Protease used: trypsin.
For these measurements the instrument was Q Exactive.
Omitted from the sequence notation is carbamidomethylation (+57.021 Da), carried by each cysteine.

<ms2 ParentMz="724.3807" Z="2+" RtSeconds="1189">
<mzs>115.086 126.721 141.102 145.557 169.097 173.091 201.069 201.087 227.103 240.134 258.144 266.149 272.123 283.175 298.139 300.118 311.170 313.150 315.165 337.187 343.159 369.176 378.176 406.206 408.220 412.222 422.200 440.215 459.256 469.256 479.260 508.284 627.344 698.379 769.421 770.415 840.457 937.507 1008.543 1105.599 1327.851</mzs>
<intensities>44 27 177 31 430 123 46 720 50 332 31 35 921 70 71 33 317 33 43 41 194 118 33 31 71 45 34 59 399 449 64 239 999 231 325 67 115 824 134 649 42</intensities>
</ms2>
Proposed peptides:
1. EAAPAAPAAAPAPSGAK | 40%
2. EAAPAPAAAAPAPSGAK | 30%
The order of two neighbouring residues is in doubt.
Ion assignments, taking the likeliest candidate: 459.256: y5 | 627.344: y7 | 698.379: y8 | 769.421: y9 | 840.457: y10 | 937.507: y11 | 469.256: y11++ | 1008.543: y12 | 201.087: b2 | 272.123: b3 | 369.176: b4 | 440.215: b5 | 258.144: y3-NH3 | 412.222: y10-NH3++ | 422.200: b5-H2O | 173.091: a2 | 141.102: AP-CO internal | 169.097: AP internal | 240.134: AAP internal | 266.149: PAP internal | 311.170: AAPA internal | 313.150: APSG internal | 337.187: PAAP internal | 408.220: PAAPA internal | 479.260: PAAPAA internal